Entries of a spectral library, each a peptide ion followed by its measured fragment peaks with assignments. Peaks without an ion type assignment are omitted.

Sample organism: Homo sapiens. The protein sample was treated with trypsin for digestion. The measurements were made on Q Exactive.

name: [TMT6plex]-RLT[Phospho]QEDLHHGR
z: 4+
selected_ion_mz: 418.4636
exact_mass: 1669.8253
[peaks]
110.0712 | 1.000 Imm-H
112.0868 | 0.041 Imm-R-NH3
158.0924 | 0.053 y1-NH3
175.1189 | 0.180 y1
185.1033 | 0.134 y3++
193.6393 | 0.084 b1++
195.0874 | 0.064 internal HG
215.1138 | 0.039 y2-NH3
230.1701 | 0.062 tag ion
232.1402 | 0.257 y2
251.1499 | 0.033 internal LH
253.6325 | 0.105 y4++
275.1250 | 0.030 internal HH
291.6995 | 0.162 b3-H3PO4++
310.1743 | 0.022 y5++
352.1727 | 0.050 y3-NH3
355.7287 | 0.047 b4-H3PO4++
369.1991 | 0.329 y3
386.2707 | 0.024 b1
420.2502 | 0.059 b5-H3PO4++
477.7636 | 0.291 b6-H3PO4++
482.3292 | 0.030 b2-NH3
506.2582 | 0.054 y4
526.7527 | 0.037 b6++
582.3931 | 0.024 b3-H3PO4
954.5189 | 0.054 b6-H3PO4
END
Reliability: secure

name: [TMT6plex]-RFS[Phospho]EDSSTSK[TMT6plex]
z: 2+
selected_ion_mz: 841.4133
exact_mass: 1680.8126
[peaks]
230.1698 | 0.560 tag ion
376.2751 | 0.142 y1
386.2708 | 0.197 b1
463.3066 | 0.082 y2
505.3450 | 0.057 a2
516.3133 | 0.034 b2-NH3
564.3549 | 0.064 y3
602.3600 | 0.127 b3-H3PO4
651.3862 | 0.031 y4
731.4014 | 0.075 b4-H3PO4
738.4182 | 0.244 y5
792.4231 | 1.000 prec-H3PO4++
846.4294 | 0.281 b5-H3PO4
853.4439 | 0.065 y6
964.4774 | 0.028 y7-H2O
982.4863 | 0.036 y7
1051.5073 | 0.068 y8-H3PO4
1198.5769 | 0.072 y9-H3PO4
1208.5729 | 0.035 b9-H3PO4
END
Reliability: probable
Competing matches: [TMT6plex]-RFSEDS[Phospho]STSK[TMT6plex], outside chance